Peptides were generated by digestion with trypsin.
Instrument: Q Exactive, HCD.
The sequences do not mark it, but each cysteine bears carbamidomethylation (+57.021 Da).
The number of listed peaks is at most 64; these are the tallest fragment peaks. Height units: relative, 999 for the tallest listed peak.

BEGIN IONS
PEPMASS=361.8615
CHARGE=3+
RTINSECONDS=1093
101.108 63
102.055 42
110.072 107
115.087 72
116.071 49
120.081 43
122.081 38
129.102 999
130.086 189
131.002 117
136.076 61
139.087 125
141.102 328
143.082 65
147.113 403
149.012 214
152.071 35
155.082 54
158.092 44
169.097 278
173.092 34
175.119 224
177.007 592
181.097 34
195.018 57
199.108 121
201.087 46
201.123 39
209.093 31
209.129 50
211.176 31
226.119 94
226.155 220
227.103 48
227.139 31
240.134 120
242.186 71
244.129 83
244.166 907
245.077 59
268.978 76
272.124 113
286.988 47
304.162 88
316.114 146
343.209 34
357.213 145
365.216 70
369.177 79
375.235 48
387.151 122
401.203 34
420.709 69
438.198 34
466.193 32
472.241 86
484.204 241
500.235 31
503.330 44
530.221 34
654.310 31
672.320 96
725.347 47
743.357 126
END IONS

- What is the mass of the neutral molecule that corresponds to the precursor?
  The calculation (m/z − 1.00728) × 3 returns 1082.563 Da.

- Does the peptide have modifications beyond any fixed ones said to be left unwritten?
  The answer is no.

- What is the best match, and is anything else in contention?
  PAAEDIKDPK
Certainty: 0.99

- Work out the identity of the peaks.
  m/z 101.11: Imm-K
m/z 102.06: Imm-E
m/z 129.10: y1-18
m/z 130.09: y1-17
m/z 141.10: a2
m/z 147.11: y1
m/z 169.10: b2
m/z 226.16: y2-18
m/z 227.14: y2-17
m/z 240.13: b3
m/z 244.17: y2
m/z 272.12: int. AAE
m/z 316.11: int. AED
m/z 357.21: int. DIK
m/z 369.18: b4
m/z 387.15: int. AAED
m/z 420.71: b8^2
m/z 466.19: b5-18
m/z 472.24: int. DIKD
m/z 484.20: b5